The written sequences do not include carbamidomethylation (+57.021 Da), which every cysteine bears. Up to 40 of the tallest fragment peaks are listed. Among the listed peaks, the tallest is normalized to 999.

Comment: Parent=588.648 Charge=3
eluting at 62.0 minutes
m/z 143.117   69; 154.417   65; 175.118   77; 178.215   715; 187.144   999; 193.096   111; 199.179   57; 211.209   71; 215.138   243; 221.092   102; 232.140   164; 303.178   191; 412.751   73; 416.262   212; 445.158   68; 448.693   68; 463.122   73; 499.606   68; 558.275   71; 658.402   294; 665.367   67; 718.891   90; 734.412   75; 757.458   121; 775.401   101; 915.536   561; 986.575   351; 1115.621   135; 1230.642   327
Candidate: TLGYVDEAGTVK[+114.0429]LAGR
Reliability: confident
Elemental formula: C76H126N22O26
Calculated mass: 1762.9214 Da
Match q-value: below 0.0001
From protein: Superkiller complex protein 2 (SKIC2, Q15477)
Species: Homo sapiens
Observed mass: 1762.922 Da
Order not shown by the fragments: T1-L2, G3-Y4, G9-T10
Peaks accounted for:
175.118 y1+
187.144 a2+
193.096 internal-GY-CO
215.138 b2+
221.092 internal-GY
232.140 y2+
303.178 y3+
416.262 y4+
658.402 y5+
665.367 y12++
757.458 y6+
775.401 y14++
915.536 y8+
986.575 y9+
1115.621 y10+
1230.642 y11+

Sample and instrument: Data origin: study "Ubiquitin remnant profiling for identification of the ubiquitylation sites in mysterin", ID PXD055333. The biological source of the sample is Homo sapiens. Sample details: strain: HEK293T; material: cells; genotype: mysterin RING finger and ATPase mutant (H4014N/K2426A/K2775A) overexpression; extract: K-ε-GG ubiquitin remnant peptide enrichment. Protein digestion was performed with trypsin. Fragmentation was carried out by HCD, with Orbitrap Fusion Lumos as the instrument.